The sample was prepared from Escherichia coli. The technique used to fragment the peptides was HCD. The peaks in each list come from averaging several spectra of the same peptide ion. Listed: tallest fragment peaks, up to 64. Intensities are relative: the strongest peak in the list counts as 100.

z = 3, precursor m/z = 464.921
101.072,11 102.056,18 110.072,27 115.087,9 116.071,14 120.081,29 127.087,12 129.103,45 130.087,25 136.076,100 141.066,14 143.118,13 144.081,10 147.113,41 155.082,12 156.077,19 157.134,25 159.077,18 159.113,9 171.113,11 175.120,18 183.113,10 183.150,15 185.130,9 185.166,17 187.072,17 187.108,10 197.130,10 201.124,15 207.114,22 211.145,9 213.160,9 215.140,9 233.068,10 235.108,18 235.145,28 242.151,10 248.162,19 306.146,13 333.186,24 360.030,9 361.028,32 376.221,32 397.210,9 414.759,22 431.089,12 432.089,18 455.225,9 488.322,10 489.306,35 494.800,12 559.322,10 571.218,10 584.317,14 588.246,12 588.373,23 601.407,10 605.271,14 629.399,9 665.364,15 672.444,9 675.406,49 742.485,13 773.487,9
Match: YAAANNLSVIGATK, 0.99
Mods: none; Monoisotopic mass: 1391.7409 Da; Intensity explained: 41%; Bonds covered: 9 of 13; Source protein: DNA damage-inducible protein I (dinI, P0ABR1); Location: 44-57; Species: Escherichia coli
Fragment ions: 136.076 = imm(Y) | 675.406 = y7 | 129.103 = y1-18 | 147.113 = y1 | 489.306 = y5 | 376.221 = y4 | 130.087 = y1-17 | 588.373 = y6 | 207.114 = a2 | 248.162 = y2 | 235.108 = b2 | 605.271 = b6 | 116.071 = y2-17^2 | 306.146 = b3 | 588.246 = b6-17 | 242.151 = int(IGA)